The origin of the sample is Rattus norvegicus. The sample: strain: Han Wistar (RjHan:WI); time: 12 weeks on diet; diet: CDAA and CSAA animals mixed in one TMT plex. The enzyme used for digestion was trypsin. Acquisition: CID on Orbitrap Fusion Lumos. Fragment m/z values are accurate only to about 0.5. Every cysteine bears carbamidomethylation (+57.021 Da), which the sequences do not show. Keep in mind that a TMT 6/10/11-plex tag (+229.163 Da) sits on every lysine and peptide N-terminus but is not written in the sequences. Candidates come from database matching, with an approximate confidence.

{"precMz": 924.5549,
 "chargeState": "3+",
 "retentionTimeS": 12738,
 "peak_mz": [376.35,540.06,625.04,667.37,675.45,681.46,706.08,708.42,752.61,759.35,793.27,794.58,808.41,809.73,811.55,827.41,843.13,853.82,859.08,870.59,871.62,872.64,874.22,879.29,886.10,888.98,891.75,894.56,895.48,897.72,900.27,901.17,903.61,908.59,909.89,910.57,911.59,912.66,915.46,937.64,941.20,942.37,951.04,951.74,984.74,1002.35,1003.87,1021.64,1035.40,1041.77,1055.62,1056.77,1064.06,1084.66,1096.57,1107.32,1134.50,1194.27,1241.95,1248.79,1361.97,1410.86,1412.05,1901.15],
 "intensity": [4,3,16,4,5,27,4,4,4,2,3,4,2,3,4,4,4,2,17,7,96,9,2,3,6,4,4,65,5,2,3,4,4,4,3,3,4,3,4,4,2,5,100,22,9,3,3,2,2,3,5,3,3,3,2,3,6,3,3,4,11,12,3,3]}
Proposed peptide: KSSFLLNLPEEAIPVAVEK, probability 99%
Modifications: only the fixed ones
Molecular formula: C120[13C]12H218N25[15N]3O35
Calculated monoisotopic mass: 2770.6453 Da
Mass error: -0.9 ppm
Cleavages seen: 10 of 18
Measured neutral mass: 2770.643 Da
Order not shown by the fragments: K1-F4, L6-N7, P9-E10, P14-V15, A16-E18
Peak annotations: 376.35 is y1 | 625.04 is b7^2+ | 675.45 is y4 | 681.46 is b8^2+ | 706.08 is y11^2+ | 794.58 is b10^2+ | 859.08 is b11^2+ | 871.62 is y6 | 872.64 is y6 13C | 894.56 is b12^2+ | 908.59 is b4 | 951.04 is b13^2+ | 984.74 is y7 | 1021.64 is b5 | 1055.62 is y8 | 1056.77 is y8 13C | 1248.79 is b7 | 1361.97 is b8 | 1410.86 is y11 | 1412.05 is y11 13C | 1901.15 is b13